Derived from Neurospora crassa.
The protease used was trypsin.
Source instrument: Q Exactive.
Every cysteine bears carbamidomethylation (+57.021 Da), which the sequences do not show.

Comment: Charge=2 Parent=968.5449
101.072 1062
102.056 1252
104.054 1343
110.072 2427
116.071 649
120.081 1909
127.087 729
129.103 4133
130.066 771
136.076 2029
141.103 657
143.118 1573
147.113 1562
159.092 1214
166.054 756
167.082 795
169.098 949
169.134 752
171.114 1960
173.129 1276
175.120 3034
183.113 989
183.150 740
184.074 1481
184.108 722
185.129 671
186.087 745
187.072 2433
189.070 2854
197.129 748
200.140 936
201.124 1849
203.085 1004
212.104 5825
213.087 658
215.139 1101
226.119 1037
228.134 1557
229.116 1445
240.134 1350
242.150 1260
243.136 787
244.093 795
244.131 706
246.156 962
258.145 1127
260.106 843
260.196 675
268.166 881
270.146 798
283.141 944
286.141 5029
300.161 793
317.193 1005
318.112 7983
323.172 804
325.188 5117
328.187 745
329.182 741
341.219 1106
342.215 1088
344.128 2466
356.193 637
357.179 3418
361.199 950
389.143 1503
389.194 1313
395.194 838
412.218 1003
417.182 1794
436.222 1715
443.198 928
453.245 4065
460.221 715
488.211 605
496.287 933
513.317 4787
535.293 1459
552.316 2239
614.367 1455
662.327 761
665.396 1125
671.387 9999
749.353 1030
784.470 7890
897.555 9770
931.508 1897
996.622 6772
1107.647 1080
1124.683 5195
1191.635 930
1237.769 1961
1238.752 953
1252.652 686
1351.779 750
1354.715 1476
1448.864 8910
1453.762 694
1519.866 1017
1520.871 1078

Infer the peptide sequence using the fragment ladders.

The precursor m/z of 968.5449 at charge 2+ translates to a neutral mass of 1935.075 Da.

In the y series, reading runs from the C-terminus and begins at water plus a proton (19.018):
y1 175.120: +156.102 = R
y2 246.156: +71.036 = A
y3 317.193: +71.037 = A
y5 513.317: +196.124 = a gap that could be P + V
y6 614.367: +101.050 = T
y7 671.387: +57.020 = G
y8 784.470: +113.083 = L/I
y9 897.555: +113.085 = L/I
y10 996.622: +99.067 = V
y11 1124.683: +128.061 = Q
y12 1237.769: +113.086 = L/I
y14 1448.864: +211.095 = a gap that could be N + P
Last y -> MH+ (whole peptide): 487.22 = an unresolved gap

The b series goes from the N-terminus, and its starting value is a proton (1.007):
b2 189.070: +188.063 = a gap that could be G + M, or S + T
b3 318.112: +129.042 = E
b4 417.182: +99.070 = V

Across the two ladders, b 417.182 to the complement of y 1448.864: 71.04 = A

Sequence with mass gaps: {188.063}EVA{211.095}LQVLLGT{196.124}AAR. Mass does not tell L from I, so L stands for either.

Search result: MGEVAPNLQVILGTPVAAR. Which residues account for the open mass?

The gap of 188.063 is MG, calculated 188.062.
The gap of 211.095 is PN, calculated 211.096.
The gap of 196.124 is PV, calculated 196.121.
Total: 1935.061 Da calculated, 1935.075 Da from the precursor.

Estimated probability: 0.90
Peak identities:
- 175.120: y1+
- 246.156: y2+
- 317.193: y3+
- 513.317: y5+
- 614.367: y6+
- 671.387: y7+
- 784.470: y8+
- 897.555: y9+
- 996.622: y10+
- 1124.683: y11+
- 1237.769: y12+
- 1448.864: y14+
- 189.070: b2+
- 318.112: b3+
- 417.182: b4+
- 496.287: y5-NH3+
- 1107.647: y11-NH3+
- 141.103: int. AP-CO
- 143.118: int. VA-CO
- 169.098: int. AP
- 169.134: int. PV-CO
- 171.114: int. VA
- 184.108: int. PN-CO
- 187.072: int. GE
- 197.129: int. PV
- 200.140: int. NL-CO
- 212.104: int. PN
- 228.134: int. NL
- 242.150: int. LQ
- 268.166: int. VAP
- 283.141: int. APN
- 286.141: int. GEV
- 325.188: int. PNL
- 341.219: int. LQV
- 356.193: int. NLQ
- 357.179: int. GEVA
- 453.245: int. PNLQ
- 552.316: int. PNLQV
- 665.396: int. PNLQVI
- 101.072: Q immonium
- 102.056: E immonium
- 104.054: M immonium